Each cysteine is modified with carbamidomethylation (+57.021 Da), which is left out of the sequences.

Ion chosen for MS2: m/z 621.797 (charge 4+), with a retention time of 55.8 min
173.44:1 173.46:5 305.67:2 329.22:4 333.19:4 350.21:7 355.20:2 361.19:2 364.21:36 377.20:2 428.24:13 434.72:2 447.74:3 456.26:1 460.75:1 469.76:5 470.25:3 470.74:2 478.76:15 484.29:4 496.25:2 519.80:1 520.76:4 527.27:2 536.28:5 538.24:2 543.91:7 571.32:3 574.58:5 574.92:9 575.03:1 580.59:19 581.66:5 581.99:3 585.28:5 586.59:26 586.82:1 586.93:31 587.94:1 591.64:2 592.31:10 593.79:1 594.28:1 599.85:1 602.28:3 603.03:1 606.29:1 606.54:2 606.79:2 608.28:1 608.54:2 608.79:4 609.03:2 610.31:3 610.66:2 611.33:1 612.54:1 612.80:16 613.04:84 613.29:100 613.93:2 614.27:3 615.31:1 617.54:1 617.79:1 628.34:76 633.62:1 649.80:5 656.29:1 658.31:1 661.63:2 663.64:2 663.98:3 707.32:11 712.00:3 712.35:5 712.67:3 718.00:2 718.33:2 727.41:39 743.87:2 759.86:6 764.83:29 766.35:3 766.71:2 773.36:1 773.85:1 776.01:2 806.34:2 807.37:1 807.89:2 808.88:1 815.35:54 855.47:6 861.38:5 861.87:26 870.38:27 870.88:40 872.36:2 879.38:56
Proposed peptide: KIVDS(fo)GVQTDDEETADRTYASR (80%) or (fo)-KIVDSGVQTDDEETADRTYASR (5%) or other (15%)
From protein: Protein piccolo (Pclo, Q9QYX7)
Explained peaks, taking the likeliest candidate: b6 (628.34), y15²⁺ (879.38), y14²⁺ (815.35), y15-NH3²⁺ (870.88), b7 (727.41), b7²⁺ (364.21), y15³⁺ M+1 (586.93), y13²⁺ (764.83), y15-H2O²⁺ (870.38), y15³⁺ (586.59), b9²⁺ (478.76), b8²⁺ (428.24), y12²⁺ (707.32), y14³⁺ (543.91), b8 (855.47), y10²⁺ (585.28), b10²⁺ (536.28), y11²⁺ (649.80), b9-H2O²⁺ (469.76), y9²⁺ (520.76), y3 (333.19), b9-NH3²⁺ (470.25), b18³⁺ M+1 (663.98), b6-H2O (610.31), y14-H2O²⁺ (806.34), y4 (496.25), y6²⁺ (377.20), b19³⁺ (718.00), b7-H2O²⁺ (355.20), b18³⁺ (663.64), b10-H2O²⁺ (527.27), y7²⁺ (434.72), b6-H2O²⁺ (305.67), b11²⁺ (593.79), b14²⁺ (773.36), b12²⁺ (658.31), precursor-NH3⁴⁺ (617.54), b15²⁺ (808.88)

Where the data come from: The origin of the sample is Mus musculus. The sample: run type: fraction series; strain: C57BL/6; material: cerebellum; extract: synaptosome fraction; treatment: DSSO cross-linking; fraction: SCX fraction 18. Proteolysis: trypsin. Mass spectrometer LTQ Orbitrap Elite, fragmentation CID.